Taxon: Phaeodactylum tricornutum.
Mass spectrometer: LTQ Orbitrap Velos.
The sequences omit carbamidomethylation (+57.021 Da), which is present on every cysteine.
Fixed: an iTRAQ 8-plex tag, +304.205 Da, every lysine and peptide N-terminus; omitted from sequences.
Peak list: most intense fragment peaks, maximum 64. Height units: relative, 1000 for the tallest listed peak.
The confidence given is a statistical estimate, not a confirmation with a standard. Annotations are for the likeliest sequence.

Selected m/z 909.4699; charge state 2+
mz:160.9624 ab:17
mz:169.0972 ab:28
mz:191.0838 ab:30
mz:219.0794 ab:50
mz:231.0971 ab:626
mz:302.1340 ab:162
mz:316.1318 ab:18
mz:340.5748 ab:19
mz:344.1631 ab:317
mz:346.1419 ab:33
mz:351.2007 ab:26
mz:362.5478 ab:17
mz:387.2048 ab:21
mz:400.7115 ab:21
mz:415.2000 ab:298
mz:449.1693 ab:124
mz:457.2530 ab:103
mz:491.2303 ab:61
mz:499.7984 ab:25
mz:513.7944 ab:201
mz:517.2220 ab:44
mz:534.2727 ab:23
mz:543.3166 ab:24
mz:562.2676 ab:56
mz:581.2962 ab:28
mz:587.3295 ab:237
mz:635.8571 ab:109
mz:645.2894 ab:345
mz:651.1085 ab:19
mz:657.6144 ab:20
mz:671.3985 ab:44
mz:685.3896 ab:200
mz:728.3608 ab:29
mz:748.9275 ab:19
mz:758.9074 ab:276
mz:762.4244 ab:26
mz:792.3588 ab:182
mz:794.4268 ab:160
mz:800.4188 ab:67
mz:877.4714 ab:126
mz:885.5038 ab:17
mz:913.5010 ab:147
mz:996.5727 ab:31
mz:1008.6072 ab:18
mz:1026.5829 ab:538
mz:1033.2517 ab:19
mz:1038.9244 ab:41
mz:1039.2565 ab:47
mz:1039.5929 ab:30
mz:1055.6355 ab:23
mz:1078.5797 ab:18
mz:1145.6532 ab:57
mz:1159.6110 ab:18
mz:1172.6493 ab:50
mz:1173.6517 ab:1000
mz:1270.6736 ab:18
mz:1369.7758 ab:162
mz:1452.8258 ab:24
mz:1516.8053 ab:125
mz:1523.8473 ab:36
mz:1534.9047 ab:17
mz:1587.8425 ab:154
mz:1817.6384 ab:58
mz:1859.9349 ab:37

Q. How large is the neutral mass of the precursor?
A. The value is 1816.925 Da, the product of (m/z − 1.00728) and 2.

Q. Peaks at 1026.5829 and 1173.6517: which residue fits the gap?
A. The residue matching the gap of 147.0688 is phenylalanine (F), residue mass 147.0684.

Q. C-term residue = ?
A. D = aspartate.

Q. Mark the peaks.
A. {"y2": 231.0971, "y3": 302.1340, "y4": 449.1693, "y6": 645.2894, "y7": 792.3588, "b2": 543.3166, "b4": 800.4188, "b5": 913.5010, "b6": 1026.5829, "b6^2": 513.7944, "b7": 1173.6517, "b7^2": 587.3295, "b8^2": 635.8571, "b9": 1369.7758, "b9^2": 685.3896, "b10": 1516.8053, "b10^2": 758.9074, "b11": 1587.8425, "b11^2": 794.4268, "y6-CH4SO": 581.2962, "y7-CH4SO": 728.3608, "b10-CH4SO": 1452.8258, "b11-CH4SO": 1523.8473, "a5": 885.5038, "a7": 1145.6532, "parent-CH4SO^2": 877.4714, "int(AP)": 169.0972, "int(M(ox)A-CO)": 191.0838, "int(M(ox)A)": 219.0794, "int(M(ox)AP)": 316.1318, "int(PVM(ox))": 344.1631, "int(PVM(ox)A)": 415.2000, "int(FPVM(ox))": 491.2303}

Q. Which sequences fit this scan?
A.
#1 THQELIFPVM(ox)APD, probability 0.99

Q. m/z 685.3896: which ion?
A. The ion observed at m/z 685.3896 is b9^2. It represents the first 9 residues (THQELIFPV), charge 2+.

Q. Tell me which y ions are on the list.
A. y2, y3, y4, y6 and y7.

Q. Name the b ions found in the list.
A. b2, b4, b5, b6, b7, b8, b9, b10 and b11.